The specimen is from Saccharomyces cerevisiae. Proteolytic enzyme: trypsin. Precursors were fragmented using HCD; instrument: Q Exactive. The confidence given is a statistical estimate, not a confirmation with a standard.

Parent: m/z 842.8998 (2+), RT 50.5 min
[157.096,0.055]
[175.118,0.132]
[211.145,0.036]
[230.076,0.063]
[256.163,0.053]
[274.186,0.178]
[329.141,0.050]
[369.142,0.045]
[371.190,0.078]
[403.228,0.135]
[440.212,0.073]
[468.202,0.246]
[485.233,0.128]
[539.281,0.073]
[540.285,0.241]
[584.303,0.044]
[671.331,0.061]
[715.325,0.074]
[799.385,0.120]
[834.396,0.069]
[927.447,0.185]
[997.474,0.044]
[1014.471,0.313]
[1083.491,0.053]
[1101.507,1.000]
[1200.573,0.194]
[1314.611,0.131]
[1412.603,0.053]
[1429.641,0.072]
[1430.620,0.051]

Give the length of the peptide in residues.
A total of 15 residues.

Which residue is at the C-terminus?
R, that is, arginine.

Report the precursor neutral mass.
1683.785 Da, which is the difference m/z − 1.00728 multiplied by 2.

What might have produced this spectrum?
  VGVDNVSSQQMHEVR - 90%

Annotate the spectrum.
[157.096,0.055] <b2>
[175.118,0.132] <y1>
[211.145,0.036] <unassigned>
[230.076,0.063] <internal-DN>
[256.163,0.053] <b3>
[274.186,0.178] <y2>
[329.141,0.050] <internal-VDN>
[369.142,0.045] <unassigned>
[371.190,0.078] <b4>
[403.228,0.135] <y3>
[440.212,0.073] <unassigned>
[468.202,0.246] <b5-NH3>
[485.233,0.128] <b5>
[539.281,0.073] <unassigned>
[540.285,0.241] <y4>
[584.303,0.044] <b6>
[671.331,0.061] <b7>
[715.325,0.074] <y12^2>
[799.385,0.120] <y6>
[834.396,0.069] <precursor-NH3^2>
[927.447,0.185] <y7>
[997.474,0.044] <unassigned>
[1014.471,0.313] <unassigned>
[1083.491,0.053] <y9-H2O>
[1101.507,1.000] <y9>
[1200.573,0.194] <y10>
[1314.611,0.131] <y11>
[1412.603,0.053] <y12-NH3>
[1429.641,0.072] <y12>
[1430.620,0.051] <unassigned>

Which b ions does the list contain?
b2, b3, b4, b5, b6 and b7.

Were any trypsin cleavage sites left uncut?
No, none.